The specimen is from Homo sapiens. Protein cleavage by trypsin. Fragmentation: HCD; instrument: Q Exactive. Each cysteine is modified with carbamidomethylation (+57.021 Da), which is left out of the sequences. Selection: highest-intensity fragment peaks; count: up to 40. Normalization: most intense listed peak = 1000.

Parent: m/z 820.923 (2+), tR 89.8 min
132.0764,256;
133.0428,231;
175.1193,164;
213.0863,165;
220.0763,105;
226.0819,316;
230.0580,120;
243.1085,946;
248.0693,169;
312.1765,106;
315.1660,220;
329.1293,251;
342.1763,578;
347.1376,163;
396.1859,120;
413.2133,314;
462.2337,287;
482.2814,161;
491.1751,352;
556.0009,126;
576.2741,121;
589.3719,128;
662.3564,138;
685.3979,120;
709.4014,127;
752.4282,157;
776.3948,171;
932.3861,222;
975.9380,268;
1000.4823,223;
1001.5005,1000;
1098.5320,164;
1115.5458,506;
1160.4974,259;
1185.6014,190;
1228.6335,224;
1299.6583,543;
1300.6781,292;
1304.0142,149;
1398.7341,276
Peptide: NQVALNPQNTVFD[-18.0106]AK
Estimated confidence: 0.85
Runners-up: something else - 0.15
Mods: dehydration on D13
Cleavages seen: 8 of 14
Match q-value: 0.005
Source protein: Heat shock 70 kDa protein 1A (HSPA1A, P0DMV8)
Protein positions: 57-71
Taxon: Homo sapiens
Neutral mass: 1639.831 Da
Fragment ions: 226.08 (b2-NH3+), 243.11 (b2+), 315.17 (y3+), 342.18 (b3+), 396.19 (b4-NH3+), 413.21 (b4+), 462.23 (y4+), 776.39 (y7+), 1001.50 (y9+), 1115.55 (y10+), 1228.63 (y11+), 1299.66 (y12+), 1398.73 (y13+)